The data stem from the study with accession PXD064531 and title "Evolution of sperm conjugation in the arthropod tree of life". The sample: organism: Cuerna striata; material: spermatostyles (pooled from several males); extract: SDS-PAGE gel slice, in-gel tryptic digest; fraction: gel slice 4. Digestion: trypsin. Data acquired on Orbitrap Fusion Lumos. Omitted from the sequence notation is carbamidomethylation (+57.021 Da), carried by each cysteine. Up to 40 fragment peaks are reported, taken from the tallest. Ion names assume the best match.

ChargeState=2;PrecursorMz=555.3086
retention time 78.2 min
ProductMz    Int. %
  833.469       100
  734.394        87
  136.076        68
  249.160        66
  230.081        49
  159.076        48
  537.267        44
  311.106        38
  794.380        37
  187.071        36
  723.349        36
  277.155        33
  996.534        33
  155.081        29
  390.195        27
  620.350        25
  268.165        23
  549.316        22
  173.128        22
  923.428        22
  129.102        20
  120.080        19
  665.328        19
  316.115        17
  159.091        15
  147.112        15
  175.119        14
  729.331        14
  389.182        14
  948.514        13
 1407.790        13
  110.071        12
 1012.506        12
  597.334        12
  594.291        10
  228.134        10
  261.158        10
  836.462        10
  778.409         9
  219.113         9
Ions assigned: y7 833.469 | y6 734.394 | immonium Y 136.076 | a2 249.160 | b2 277.155 | y8 996.534 | y5 620.350 | y4 549.316 | immonium F 120.080 | y1 175.119 | int. LN 228.134 | int. FL 261.158 | int. AF 219.113
Assignment: LYVNAFLNR
Conf.: secure
Calculated mass: 1108.6029 Da
Error: -0.3 ppm
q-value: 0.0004
Protein: Uncharacterized protein (g.39891, A0A1B6EKC5)
Residues: 70-78
Observed mass: 1108.603 Da
Order taken from the database: F6-N8